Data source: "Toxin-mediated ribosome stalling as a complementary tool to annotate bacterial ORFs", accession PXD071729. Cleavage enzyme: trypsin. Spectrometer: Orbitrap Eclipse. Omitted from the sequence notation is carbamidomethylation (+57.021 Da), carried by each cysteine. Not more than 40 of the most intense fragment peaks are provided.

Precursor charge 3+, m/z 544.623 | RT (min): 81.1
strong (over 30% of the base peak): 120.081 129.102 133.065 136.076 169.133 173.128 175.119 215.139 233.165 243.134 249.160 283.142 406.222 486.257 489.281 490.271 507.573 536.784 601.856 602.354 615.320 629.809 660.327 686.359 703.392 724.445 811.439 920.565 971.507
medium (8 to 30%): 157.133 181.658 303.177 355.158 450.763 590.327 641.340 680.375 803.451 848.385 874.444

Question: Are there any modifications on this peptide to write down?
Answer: Modifications to report: none.

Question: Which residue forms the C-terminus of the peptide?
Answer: Arginine, R.

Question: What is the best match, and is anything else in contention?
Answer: FIIADTPGHIQYTR (near certain, 99%)

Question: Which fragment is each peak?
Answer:
  120.081 imm F
  233.165 a2
  486.257 y8^2
  175.119 y1
  536.784 y9^2
  971.507 y8
  136.076 imm Y
  686.359 y12^2
  629.809 y11^2
  680.375 y5
  874.444 y7

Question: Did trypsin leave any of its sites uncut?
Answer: Missed cleavages: none.

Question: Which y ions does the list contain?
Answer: y1, y5, y7, y8, y9, y11 and y12.